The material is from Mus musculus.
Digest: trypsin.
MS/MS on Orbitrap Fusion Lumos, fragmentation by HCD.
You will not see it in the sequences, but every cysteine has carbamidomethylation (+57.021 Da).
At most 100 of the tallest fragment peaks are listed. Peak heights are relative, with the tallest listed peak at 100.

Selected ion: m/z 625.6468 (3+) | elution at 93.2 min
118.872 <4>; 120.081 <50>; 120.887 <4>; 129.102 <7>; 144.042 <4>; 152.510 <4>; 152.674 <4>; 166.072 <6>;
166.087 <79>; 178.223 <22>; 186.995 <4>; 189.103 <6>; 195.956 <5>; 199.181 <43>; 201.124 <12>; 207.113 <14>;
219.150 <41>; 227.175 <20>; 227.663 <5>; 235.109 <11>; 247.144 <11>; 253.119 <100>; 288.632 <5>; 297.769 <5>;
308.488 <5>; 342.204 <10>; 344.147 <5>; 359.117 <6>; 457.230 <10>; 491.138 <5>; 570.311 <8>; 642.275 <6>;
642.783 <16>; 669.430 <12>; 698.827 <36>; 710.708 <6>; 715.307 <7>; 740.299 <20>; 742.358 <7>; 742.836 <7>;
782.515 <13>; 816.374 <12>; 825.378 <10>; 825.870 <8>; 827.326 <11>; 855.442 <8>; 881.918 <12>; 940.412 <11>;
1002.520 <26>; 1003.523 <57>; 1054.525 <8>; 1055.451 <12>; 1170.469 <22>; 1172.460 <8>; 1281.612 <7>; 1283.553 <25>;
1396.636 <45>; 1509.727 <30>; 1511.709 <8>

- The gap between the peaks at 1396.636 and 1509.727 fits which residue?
  A residue mass of 113.084, that of leucine or isoleucine (L/I), matches the observed gap of 113.091.

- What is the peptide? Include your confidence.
  ILDDLSPHDQFDLISF [99%]

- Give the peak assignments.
  y1 (166.087), y2 (253.119), b2 (227.175), b3 (342.204), b4 (457.230), b5 (570.311), b11 (1281.612), b12 (1396.636), b12(2+) (698.827), b13 (1509.727), y2-H2O (235.109), y14-NH3(2+) (816.374), a2 (199.181), internal-LS (201.124), internal-LDD (344.147), internal-PHDQFD (740.299), imm F (120.081)

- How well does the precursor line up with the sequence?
  Theoretical m/z = 625.6439, thus error = +4.7 ppm.